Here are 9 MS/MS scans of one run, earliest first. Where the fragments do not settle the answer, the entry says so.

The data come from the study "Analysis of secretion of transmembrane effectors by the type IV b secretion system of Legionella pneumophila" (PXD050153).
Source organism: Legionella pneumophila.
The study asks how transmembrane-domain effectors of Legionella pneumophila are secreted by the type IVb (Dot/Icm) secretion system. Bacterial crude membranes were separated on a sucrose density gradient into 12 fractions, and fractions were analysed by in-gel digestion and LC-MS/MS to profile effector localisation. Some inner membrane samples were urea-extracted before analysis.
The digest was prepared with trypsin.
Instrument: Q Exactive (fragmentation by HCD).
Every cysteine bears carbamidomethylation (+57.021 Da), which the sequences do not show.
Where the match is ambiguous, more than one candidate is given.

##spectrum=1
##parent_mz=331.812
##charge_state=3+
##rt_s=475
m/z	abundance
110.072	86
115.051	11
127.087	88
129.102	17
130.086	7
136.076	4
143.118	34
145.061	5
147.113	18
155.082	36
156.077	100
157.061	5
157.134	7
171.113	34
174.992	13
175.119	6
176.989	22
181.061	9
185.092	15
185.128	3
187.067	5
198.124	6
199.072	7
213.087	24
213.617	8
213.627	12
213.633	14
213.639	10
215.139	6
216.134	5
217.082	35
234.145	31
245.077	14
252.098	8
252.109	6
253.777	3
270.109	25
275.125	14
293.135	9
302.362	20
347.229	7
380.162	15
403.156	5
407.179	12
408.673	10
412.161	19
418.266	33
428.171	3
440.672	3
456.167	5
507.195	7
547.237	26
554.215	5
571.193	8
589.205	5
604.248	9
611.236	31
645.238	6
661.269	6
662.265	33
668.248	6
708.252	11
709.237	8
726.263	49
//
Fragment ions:
y1+	156.077
immonium H	110.072
y6+	726.263
b2+	171.113
a2+	143.118
y6-CH4SO+	662.265
y5+	611.236
y5-CH4SO+	547.237
int GPD	270.109
y7++	412.161
y7-CH4SO++	380.162
y2-H2O+	275.125
y3+	407.179
y6-H2O+	708.252
y8-CH4SO++	408.673
y2+	293.135
y6-NH3+	709.237
int PDGM(+15.99)NH	668.248
y4+	554.215
int GM(+15.99)NH	456.167
y7-H2O++	403.156
y8++	440.672
Possible peptides:
* LGPDGM(+15.99)NHH: 0.99

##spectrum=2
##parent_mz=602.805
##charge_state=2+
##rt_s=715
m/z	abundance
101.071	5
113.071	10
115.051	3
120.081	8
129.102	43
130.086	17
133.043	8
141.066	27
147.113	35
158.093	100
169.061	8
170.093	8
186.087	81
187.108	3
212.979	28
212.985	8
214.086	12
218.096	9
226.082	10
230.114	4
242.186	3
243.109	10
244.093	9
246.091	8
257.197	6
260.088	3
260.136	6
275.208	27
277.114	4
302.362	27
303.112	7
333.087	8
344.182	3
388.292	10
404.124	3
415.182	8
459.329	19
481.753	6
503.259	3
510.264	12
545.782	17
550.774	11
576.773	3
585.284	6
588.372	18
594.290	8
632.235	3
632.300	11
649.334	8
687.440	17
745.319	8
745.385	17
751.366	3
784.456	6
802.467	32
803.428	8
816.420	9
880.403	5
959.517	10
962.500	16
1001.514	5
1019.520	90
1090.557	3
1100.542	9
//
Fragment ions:
a2+	158.093
y9+	1019.520
b2+	186.087
y1-H2O+	129.102
y1+	147.113
y7+	802.467
y2+	275.208
y4+	459.329
y5+	588.372
y10++	545.782
y1-NH3+	130.086
y6+	687.440
y8+	962.500
y9++	510.264
b3-NH3+	226.082
b3+	243.109
y3+	388.292
immonium C(cam)	133.043
int DVEA	415.182
int GCD	333.087
precursor-NH3++	594.290
b2-NH3+	169.061
y7-H2O+	784.456
y8++	481.753
y2-H2O+	257.197
y9-H2O+	1001.514
int LK	242.186
int AGCD	404.124
y10+	1090.557
Possible peptides:
* NAGCDVEALKK: 0.99

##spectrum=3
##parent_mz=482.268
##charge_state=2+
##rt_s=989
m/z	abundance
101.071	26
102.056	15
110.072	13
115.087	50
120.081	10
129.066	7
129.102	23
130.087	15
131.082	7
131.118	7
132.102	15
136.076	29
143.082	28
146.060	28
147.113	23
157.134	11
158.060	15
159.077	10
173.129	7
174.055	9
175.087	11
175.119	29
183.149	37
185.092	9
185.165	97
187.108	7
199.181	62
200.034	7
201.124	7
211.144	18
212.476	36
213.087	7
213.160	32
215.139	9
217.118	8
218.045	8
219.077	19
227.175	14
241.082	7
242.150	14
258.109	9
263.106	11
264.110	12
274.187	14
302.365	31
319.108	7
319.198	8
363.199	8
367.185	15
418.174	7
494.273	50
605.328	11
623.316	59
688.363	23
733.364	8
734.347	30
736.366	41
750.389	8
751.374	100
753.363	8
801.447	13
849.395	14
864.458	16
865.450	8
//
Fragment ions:
y6+	751.374
a2+	185.165
y5+	623.316
y4+	494.273
b2+	213.160
y6-NH3+	734.347
y1+	175.119
immonium Y	136.076
immonium Q	101.071
y7+	864.458
immonium E	102.056
y6-H2O++	367.185
y2+	274.187
y6-H2O+	733.364
Possible peptides:
* VLQEGYVR: 0.99

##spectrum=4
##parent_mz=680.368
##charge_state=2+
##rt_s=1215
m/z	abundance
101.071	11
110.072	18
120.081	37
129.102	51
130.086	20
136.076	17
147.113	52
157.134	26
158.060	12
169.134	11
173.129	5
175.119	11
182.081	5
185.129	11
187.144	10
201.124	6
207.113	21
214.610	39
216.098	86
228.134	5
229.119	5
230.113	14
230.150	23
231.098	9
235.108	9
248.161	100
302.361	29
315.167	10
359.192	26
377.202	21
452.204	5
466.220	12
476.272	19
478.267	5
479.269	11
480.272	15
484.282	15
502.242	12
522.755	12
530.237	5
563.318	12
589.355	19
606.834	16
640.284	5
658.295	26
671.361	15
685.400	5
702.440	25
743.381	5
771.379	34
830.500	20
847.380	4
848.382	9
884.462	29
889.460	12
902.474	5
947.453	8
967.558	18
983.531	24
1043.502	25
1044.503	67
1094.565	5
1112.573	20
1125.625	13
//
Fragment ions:
y2+	248.161
y1+	147.113
y1-H2O+	129.102
immonium F	120.081
b7+	771.379
b8+	884.462
b6+	658.295
y3-H2O+	359.192
y6+	702.440
b9+	983.531
y2-H2O+	230.150
y3+	377.202
a2+	207.113
y1-NH3+	130.086
b10+	1112.573
y7+	830.500
y4+	476.272
y5+	589.355
y8+	967.558
immonium H	110.072
y11++	606.834
y8++	484.282
precursor-H2O++	671.361
y10+	1125.625
a5+	502.242
y10++	563.318
immonium Q	101.071
b2+	235.108
int ET	231.098
int VE-CO	201.124
int VE	229.119
b5+	530.237
a7+	743.381
b6-H2O+	640.284
b10-H2O+	1094.565
Possible peptides:
* FSGTHQIIVETK: 0.50
* FSGTHQILVETK: 0.50
Leucine and isoleucine cannot be told apart here.

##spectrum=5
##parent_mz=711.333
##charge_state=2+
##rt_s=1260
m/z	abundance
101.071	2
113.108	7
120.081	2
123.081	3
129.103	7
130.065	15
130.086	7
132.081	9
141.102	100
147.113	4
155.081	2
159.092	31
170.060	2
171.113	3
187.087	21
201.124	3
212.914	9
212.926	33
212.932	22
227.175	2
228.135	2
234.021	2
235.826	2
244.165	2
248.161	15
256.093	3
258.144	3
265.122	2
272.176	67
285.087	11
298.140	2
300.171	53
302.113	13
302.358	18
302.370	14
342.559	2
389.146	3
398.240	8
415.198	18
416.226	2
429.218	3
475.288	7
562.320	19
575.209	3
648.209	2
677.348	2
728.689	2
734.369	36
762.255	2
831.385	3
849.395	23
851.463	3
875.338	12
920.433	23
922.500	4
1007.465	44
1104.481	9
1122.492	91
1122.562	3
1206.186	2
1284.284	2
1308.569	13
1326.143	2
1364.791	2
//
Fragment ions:
y11+	1122.492
a2+	272.176
b2+	300.171
y10+	1007.465
y7+	734.369
immonium W	159.092
y9+	920.433
y8+	849.395
y5+	562.320
b3+	415.198
y2+	248.161
int WD	302.113
y12+	1308.569
y11-H2O+	1104.481
y4+	475.288
y1-H2O+	129.103
y1-NH3+	130.086
y1+	147.113
int WDS	389.146
y8-H2O+	831.385
int NI	228.135
y6+	677.348
Possible peptides:
* IWDSADGDSNITK: 0.99

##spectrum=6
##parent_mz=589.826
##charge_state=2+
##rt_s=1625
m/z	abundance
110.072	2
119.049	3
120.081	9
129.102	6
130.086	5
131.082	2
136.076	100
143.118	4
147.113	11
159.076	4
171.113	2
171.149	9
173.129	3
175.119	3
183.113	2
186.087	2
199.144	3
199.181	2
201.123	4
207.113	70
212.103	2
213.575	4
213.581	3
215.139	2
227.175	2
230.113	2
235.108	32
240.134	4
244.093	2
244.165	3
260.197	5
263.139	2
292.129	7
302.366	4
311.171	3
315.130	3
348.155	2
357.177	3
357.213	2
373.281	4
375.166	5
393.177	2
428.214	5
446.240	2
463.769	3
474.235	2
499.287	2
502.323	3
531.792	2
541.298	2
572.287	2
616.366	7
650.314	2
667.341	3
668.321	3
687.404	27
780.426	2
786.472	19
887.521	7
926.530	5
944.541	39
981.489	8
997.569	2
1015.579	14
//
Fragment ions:
immonium Y	136.076
a2+	207.113
y9+	944.541
b2+	235.108
y6+	687.404
y7+	786.472
y10+	1015.579
y1+	147.113
b3+	292.129
y5+	616.366
y8+	887.521
y1-H2O+	129.102
b4-H2O+	375.166
int ANEL	428.214
y9-H2O+	926.530
y2+	260.197
y1-NH3+	130.086
y3+	373.281
int VA-CO	143.118
int GT	159.076
int TV	201.123
int NEL	357.177
int TV-CO	173.129
int ANE	315.130
y9-H2O++	463.769
y4+	502.323
b4+	393.177
y10-H2O+	997.569
int LI-CO	199.181
int VA	171.113
int AGT	230.113
int TV-H2O	183.113
int AGT-H2O	212.103
int GT-CO	131.082
y10-H2O++	499.287
int NE	244.093
b5-H2O+	474.235
int AN	186.087
int LI	227.175
Possible peptides:
* YAGTVANELIK: 0.99

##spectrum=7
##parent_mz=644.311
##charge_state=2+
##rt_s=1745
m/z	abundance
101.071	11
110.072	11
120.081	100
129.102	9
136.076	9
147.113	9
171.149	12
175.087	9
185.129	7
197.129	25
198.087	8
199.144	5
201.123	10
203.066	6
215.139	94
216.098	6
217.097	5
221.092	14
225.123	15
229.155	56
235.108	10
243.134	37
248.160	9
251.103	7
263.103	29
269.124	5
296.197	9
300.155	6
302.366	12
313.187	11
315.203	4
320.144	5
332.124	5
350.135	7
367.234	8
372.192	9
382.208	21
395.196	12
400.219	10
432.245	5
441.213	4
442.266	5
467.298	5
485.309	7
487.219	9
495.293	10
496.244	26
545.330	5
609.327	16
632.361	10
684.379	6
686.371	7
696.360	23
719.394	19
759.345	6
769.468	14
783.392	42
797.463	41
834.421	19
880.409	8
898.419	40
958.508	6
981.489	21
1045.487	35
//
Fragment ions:
immonium F	120.081
a2+	215.139
y7+	783.392
y8+	898.419
b2+	243.134
y9+	1045.487
int FD	263.103
y4+	496.244
y6+	696.360
y9-CH4SO+	981.489
y7-CH4SO+	719.394
y8-CH4SO+	834.421
y5+	609.327
b2-H2O+	225.123
y3+	395.196
int SL	201.123
y6-CH4SO+	632.361
int FD-CO	235.108
b3-H2O+	372.192
y1+	147.113
y2+	248.160
y1-H2O+	129.102
b4-H2O+	487.219
y8-H2O+	880.409
int FDS	350.135
int DS	203.066
int FDS-H2O	332.124
y4-CH4SO+	432.245
y5-CH4SO+	545.330
Possible peptides:
* ELFDSSLTM(+15.99)TK: 0.99

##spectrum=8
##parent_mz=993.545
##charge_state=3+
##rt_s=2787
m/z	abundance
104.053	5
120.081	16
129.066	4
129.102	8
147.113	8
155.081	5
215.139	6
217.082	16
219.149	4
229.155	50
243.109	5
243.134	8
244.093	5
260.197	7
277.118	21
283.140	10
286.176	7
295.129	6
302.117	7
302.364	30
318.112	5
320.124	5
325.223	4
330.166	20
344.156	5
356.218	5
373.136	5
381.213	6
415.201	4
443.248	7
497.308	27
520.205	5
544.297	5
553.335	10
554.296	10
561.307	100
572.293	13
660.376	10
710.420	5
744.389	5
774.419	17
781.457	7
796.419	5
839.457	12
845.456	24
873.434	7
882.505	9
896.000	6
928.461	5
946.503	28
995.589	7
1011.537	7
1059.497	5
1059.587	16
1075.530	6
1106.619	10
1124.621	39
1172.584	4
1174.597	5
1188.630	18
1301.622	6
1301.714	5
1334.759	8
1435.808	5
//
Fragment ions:
y5+	561.307
b10+	1124.621
y9+	946.503
y5-CH4SO+	497.308
y8+	845.456
b3+	330.166
y11+	1188.630
y7+	774.419
b2+	217.082
y10+	1059.587
b5+	572.293
b15++	839.457
int PVKDI	553.335
b10-H2O+	1106.619
b10-NH3++	554.296
y6+	660.376
y9-CH4SO+	882.505
b12+	1334.759
y1-H2O+	129.102
int EI	243.134
y1+	147.113
b9+	1011.537
y10-CH4SO+	995.589
y2+	260.197
int LTA	286.176
b4+	443.248
int PGM(+15.99)	302.117
y8-CH4SO+	781.457
b16++	896.000
int LT	215.139
y12+	1301.714
b13+	1435.808
immonium M	104.053
int TNQ	344.156
y7-CH4SO+	710.420
int PG	155.081
a5+	544.297
int NQ	243.109
int EIL	356.218
int PGM(+15.99)L	415.201
int PVK	325.223
Possible peptides:
* SEILEPVKDIPLTNQLELTANVPGM(+15.99)LK: 0.98

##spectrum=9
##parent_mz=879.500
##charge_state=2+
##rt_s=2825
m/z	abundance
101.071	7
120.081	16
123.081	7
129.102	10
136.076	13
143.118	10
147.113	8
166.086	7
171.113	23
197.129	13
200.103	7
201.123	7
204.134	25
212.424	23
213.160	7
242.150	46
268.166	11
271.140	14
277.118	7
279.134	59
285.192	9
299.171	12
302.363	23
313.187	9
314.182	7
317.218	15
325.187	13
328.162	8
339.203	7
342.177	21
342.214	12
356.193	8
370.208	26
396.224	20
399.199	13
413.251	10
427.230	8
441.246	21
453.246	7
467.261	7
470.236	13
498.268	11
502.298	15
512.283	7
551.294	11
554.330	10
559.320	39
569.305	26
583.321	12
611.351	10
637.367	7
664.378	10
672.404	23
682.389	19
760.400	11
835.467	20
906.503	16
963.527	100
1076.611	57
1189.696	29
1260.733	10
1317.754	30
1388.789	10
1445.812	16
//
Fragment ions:
y10+	963.527
y11+	1076.611
b3+	242.150
y6+	559.320
y14+	1317.754
y12+	1189.696
b8+	569.305
b5+	370.208
y2+	204.134
y7+	672.404
b2+	171.113
b6+	441.246
y8+	835.467
b9+	682.389
y16+	1445.812
y9+	906.503
y3+	317.218
y5+	502.298
int AAAG	271.140
immonium Y	136.076
a5+	342.214
int GQI	299.171
b7+	498.268
b8-H2O+	551.294
a6+	413.251
a2+	143.118
y15+	1388.789
y1-H2O+	129.102
y13+	1260.733
b9-H2O+	664.378
b4+	313.187
a4+	285.192
y1+	147.113
int LGGQ	356.193
immonium Q	101.071
int AAG	200.103
Possible peptides:
* VAAAGAGALLGAYLGGQIGK: 0.99